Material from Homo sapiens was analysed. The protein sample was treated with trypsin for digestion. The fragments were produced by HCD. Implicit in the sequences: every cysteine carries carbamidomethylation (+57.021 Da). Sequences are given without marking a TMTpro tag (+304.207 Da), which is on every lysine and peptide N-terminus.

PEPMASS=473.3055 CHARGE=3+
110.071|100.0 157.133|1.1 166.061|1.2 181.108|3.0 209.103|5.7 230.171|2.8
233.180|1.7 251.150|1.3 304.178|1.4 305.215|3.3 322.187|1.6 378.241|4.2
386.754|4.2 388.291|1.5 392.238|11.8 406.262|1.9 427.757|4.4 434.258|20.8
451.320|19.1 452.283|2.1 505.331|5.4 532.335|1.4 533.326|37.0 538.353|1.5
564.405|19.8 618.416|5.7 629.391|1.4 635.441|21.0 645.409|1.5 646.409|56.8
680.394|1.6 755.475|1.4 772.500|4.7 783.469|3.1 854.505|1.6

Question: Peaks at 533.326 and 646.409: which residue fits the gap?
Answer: Between the peaks lies a gap of 113.083, matching leucine or isoleucine (L/I), for which the residue mass is 113.084.

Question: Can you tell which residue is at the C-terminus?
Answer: Residue: lysine (K).

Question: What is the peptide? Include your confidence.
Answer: EVLHALK (prob. 0.99)

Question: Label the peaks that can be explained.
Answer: 110.071 Imm-H, 646.409 b(3), 533.326 b(2), 635.441 y(3), 434.258 b(1), 564.405 y(2), 451.320 y(1), 392.238 b(4)^2, 618.416 a(3), 209.103 int HA, 505.331 a(2), 772.500 y(4), 427.757 b(5)^2, 378.241 y(4)-NH3^2, 386.754 y(4)^2, 305.215 intact tag, 783.469 b(4), 181.108 int HA-CO, 406.262 a(1), 322.187 int LHA, 854.505 b(5), 755.475 y(4)-NH3, 251.150 int LH